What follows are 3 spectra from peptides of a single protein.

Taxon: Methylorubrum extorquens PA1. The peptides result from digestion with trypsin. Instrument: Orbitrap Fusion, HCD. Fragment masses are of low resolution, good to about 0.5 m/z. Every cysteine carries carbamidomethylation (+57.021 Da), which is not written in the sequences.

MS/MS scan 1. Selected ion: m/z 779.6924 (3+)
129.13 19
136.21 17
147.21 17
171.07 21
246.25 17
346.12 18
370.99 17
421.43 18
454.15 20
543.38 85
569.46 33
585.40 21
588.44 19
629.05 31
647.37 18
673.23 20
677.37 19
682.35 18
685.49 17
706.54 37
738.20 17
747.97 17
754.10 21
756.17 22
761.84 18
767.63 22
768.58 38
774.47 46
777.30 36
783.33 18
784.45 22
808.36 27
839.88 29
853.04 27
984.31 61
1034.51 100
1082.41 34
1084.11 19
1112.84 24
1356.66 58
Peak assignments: y2 +AR = 246.25, y6 = 706.54, y7 +A = 777.30, y12 = 1356.66, y17++ = 984.31, y18++ +T = 1034.51, y19++ +V = 1084.11, y20++ +G = 1112.84, b2 +LG = 171.07, b20++ = 1082.41, y5 or b6 = 543.38, imm(Y) = 136.21
Proposed peptide: LGVTGDWDHPYSTMAYPAEAR - high

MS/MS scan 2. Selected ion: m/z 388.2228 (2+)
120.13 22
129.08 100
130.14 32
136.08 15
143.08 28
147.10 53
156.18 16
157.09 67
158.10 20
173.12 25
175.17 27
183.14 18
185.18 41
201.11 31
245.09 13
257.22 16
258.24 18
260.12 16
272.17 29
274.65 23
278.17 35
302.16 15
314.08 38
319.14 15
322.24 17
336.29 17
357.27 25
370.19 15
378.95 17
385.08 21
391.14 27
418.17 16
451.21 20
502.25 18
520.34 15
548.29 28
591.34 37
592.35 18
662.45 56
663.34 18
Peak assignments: y1 +K = 147.10, y2 +M = 278.17, y3 +L = 391.14, y4 +E = 520.34, y5 +A = 591.34, y6 +A = 662.45, b2 +IA = 185.18, b4 +AE = 385.08, y1-H2O = 129.08, y2-H2O = 260.12, y4-H2O = 502.25, a2 = 157.09, a4 = 357.27, y5 iso1 = 592.35, y6 iso1 = 663.34
Proposed peptide: IAAELMK - high

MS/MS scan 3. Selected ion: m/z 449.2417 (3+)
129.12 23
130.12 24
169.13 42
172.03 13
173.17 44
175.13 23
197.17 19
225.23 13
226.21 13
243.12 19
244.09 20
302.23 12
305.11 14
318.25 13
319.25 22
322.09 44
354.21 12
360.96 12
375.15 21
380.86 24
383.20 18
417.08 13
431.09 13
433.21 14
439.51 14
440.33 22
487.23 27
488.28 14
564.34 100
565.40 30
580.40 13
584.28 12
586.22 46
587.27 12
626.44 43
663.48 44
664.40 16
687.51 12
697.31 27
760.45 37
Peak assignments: y1 +R = 175.13, y2 +F = 322.09, y4 +LE = 564.34, y5 +V = 663.48, y6 +P = 760.45, y6++ = 380.86, b2 +NK = 243.12, b4 +DE = 487.23, b4++ = 244.09, y3-H2O = 433.21, b2-H2O = 225.23, y3++ or b2-NH3 = 226.21, b5 or b10++ = 586.22, y4 iso1 = 565.40, y5 iso1 = 664.40
Proposed peptide: NKDEVPVLEFR - high

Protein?
Isoleucine--tRNA ligase (ileS, A0AAX3WNY5).

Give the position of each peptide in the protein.
NKDEVPVLEFR (127-137), LGVTGDWDHPYSTMAYPAEAR (158-178), IAAELMK (179-185).

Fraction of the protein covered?
39 of 991 residues, which is 4%.